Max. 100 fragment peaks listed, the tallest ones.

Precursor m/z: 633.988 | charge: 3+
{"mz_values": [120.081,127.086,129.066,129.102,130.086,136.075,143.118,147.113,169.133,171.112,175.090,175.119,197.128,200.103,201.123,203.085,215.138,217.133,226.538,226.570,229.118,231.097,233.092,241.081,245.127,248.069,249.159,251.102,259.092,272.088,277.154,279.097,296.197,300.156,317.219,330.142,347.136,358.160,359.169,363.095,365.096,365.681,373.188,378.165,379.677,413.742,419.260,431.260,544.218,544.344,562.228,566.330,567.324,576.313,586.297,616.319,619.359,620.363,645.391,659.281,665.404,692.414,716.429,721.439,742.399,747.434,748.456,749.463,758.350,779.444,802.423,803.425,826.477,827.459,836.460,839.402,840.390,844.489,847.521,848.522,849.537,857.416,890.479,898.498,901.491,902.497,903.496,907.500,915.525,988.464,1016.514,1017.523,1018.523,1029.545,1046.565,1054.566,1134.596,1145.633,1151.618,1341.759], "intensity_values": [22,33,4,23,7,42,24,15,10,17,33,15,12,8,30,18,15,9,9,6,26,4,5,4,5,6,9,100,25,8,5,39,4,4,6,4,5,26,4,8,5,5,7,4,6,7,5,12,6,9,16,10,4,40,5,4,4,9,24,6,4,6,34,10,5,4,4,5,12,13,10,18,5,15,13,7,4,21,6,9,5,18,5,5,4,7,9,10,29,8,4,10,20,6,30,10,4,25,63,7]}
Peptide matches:
1. DYVEEIPFQNVFGSKK (prob. 99%)
Modifications: none
Molecular formula: C88H130N20O27
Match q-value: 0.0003
Taxon: Fervidobacterium pennivorans
Order taken from the database: D1-Y2, E4-I6, N10-V11, G13-K15
Identified fragments:
mz,ion
147.113,y1
419.260,y4
566.330,y5
779.444,y7
907.500,y8
1054.566,y9
1151.618,y10
576.313,y10++
279.097,b2
378.165,b3
129.102,y1-H2O
130.086,y1-NH3
890.479,y8-NH3
1134.596,y10-NH3
802.423,y14-H2O++
251.102,a2
358.160,int. VEE
373.188,int. PFQ
586.297,int. PFQNV
120.081,imm(F)
136.075,imm(Y)

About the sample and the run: organism=Fervidobacterium pennivorans DSM 9078. Experimental condition: strain: DSM 9078; genome: CP003260. Protease used: trypsin. Acquisition instrument: Orbitrap Exploris 480.